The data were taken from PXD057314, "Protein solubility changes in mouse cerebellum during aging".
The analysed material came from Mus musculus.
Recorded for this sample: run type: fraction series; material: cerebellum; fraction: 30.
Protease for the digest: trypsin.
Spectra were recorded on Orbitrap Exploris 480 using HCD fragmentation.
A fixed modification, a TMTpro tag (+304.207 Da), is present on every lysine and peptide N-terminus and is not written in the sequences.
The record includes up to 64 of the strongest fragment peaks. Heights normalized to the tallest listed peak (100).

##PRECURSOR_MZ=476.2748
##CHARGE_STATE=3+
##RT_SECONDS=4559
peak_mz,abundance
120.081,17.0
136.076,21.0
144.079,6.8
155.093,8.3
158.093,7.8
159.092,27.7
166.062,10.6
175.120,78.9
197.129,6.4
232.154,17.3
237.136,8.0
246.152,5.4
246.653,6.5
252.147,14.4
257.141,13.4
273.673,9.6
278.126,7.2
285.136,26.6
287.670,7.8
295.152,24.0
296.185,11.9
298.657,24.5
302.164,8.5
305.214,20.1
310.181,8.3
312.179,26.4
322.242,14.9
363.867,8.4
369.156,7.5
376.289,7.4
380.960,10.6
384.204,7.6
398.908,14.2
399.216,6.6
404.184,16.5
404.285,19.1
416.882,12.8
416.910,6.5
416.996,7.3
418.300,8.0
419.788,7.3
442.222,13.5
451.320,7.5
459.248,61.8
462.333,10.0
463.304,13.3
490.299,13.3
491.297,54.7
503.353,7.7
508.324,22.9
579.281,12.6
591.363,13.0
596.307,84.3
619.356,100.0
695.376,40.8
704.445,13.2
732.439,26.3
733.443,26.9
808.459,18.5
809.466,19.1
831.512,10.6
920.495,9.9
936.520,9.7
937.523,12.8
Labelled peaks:
* 175.120 = y(1)
* 312.179 = y(2)
* 459.248 = y(3)
* 596.307 = y(4)
* 298.657 = y(4)^2+
* 695.376 = y(5)
* 808.459 = y(6)
* 936.520 = y(7)
* 491.297 = b(1)
* 619.356 = b(2)
* 732.439 = b(3)
* 831.512 = b(4)
* 158.093 = y(1)-NH3
* 295.152 = y(2)-NH3
* 442.222 = y(3)-NH3
* 579.281 = y(4)-NH3
* 463.304 = a(1)
* 591.363 = a(2)
* 704.445 = a(3)
* 237.136 = internal VH
* 257.141 = internal HF-CO
* 285.136 = internal HF
* 384.204 = internal VHF
* 120.081 = immonium F
* 159.092 = immonium W
* 305.214 = whole tag
* 809.466 = y(6) M+1
Sequence: WQIVHFHR
Match probability: 0.99
Mass error: +5.0 ppm
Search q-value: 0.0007
Protein: Calcium/calmodulin-dependent protein kinase type II subunit alpha (Camk2a, P11798)
Organism: Mus musculus
Measured neutral mass: 1425.803 Da